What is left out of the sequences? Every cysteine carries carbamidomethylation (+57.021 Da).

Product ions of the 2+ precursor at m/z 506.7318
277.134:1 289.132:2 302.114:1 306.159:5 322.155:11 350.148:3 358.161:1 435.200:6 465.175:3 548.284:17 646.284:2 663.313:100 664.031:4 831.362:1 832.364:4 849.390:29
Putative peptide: YWDIEMR, 0.99
Modified residues: none
Calculated monoisotopic mass: 1011.4484 Da
Mass error: +0.6 ppm
Matched intensity: 97%
From protein: Glutamate decarboxylase (Amuc_0372, B2UN99)
Position in protein: 170-176
Precursor neutral mass: 1011.449 Da
Peak labels:
m/z 289.132: y2-NH3
m/z 302.114: internal-WD
m/z 306.159: y2
m/z 322.155: a2
m/z 350.148: b2
m/z 358.161: internal-DIE
m/z 435.200: y3
m/z 465.175: b3
m/z 548.284: y4
m/z 646.284: y5-NH3
m/z 663.313: y5
m/z 832.364: y6-NH3
m/z 849.390: y6

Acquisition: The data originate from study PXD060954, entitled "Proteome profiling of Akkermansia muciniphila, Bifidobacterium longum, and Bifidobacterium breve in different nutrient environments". Source species: Akkermansia muciniphila ATCC BAA-835. Conditions of this sample: strain: ATCC BAA-835; treatment: monoculture; medium: BHI base medium; material: cell pellet; time: 24 h. The sample was digested using trypsin. Run on timsTOF Pro.